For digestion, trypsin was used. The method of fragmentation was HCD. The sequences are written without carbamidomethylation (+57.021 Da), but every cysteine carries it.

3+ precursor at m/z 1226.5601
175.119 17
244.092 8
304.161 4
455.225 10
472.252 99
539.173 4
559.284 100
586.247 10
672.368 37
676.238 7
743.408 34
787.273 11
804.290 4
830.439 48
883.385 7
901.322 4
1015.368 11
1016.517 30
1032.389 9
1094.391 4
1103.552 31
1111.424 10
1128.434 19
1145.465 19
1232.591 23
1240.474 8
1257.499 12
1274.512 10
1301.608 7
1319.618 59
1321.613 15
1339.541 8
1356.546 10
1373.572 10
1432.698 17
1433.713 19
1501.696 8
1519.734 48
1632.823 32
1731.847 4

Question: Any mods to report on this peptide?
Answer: None.

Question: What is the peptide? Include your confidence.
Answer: MDSNNNQNNIEVQDQDSVLSLSESWSALSPAER [confident, 99%]

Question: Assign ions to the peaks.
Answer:
mz,ion
175.119,y1
304.161,y2
472.252,y4
559.284,y5
672.368,y6
743.408,y7
830.439,y8
1016.517,y9
1103.552,y10
1232.591,y11
1319.618,y12
1432.698,y13
1519.734,y14
1632.823,y15
676.238,b6
804.290,b7
1032.389,b9
1145.465,b10
1274.512,b11
1373.572,b12
455.225,y4-17
1301.608,y12-18
787.273,b7-17
901.322,b8-17
1015.368,b9-17
1128.434,b10-17
1257.499,b11-17
1356.546,b12-17
244.092,internal-QD
1433.713,y13 M+1

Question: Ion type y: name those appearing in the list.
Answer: y1, y2, y4, y5, y6, y7, y8, y9, y10, y11, y12, y13, y14 and y15.